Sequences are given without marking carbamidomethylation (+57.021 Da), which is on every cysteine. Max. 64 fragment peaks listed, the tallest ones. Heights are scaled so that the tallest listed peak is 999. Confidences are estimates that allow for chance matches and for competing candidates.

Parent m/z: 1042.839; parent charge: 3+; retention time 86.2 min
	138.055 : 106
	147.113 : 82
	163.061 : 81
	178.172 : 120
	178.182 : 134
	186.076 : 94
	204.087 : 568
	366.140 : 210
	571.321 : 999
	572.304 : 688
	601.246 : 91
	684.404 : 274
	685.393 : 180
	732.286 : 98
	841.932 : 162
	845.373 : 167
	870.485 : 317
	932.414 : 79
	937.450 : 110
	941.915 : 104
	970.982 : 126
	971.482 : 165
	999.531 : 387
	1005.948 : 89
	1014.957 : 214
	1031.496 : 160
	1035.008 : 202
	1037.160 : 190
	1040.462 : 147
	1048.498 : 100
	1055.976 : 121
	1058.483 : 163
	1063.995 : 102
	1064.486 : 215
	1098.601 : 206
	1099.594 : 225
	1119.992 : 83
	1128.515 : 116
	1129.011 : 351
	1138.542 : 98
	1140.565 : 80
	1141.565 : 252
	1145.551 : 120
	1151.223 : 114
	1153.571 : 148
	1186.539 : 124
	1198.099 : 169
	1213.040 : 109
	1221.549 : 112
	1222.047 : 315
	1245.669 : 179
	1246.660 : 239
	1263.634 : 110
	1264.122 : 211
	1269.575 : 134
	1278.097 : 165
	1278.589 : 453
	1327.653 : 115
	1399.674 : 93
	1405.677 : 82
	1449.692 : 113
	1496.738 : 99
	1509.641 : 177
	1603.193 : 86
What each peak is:
ion	m/z
y1	147.113
y5	571.321
y6	684.404
y7	870.485
y8	999.531
y9	1098.601
y10	1245.669
y16++	970.982
y17++	1035.008
y19++	1141.565
y20++	1198.099
y21++	1263.634
y22++	1327.653
y24++	1449.692
b5	601.246
b6	732.286
b7	845.373
b9	1058.483
b10	1186.539
b17++	1014.957
b18++	1064.486
b19++	1129.011
b20++	1222.047
b21++	1278.589
b9-H2O	1040.462
b16-H2O++	932.414
b17-H2O++	1005.948
b18-NH3++	1055.976
b19-H2O++	1119.992
b20-H2O++	1213.040
b21-H2O++	1269.575
p-NH3+++	1037.160
y16++ isotope	971.482
Call: EVDEQMLNVQN[Deamidated]KN[Deamidated]SSYFVEWIPNNVK [70%] or EVDEQMLNVQ[Deamidated]NKN[Deamidated]SSYFVEWIPNNVK [5%] or EVDEQMLNVQ[Deamidated]N[Deamidated]KNSSYFVEWIPNNVK [5%]
Measured neutral mass: 3125.495 Da

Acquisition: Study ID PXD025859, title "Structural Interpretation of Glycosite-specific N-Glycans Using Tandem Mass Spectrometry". The sample: organism: Mus musculus; material: brain; treatment: untreated; extract: MAX glycopeptide enrichment. Proteins were digested with trypsin. For these measurements the instrument was Orbitrap Fusion Lumos and fragmentation was done by HCD.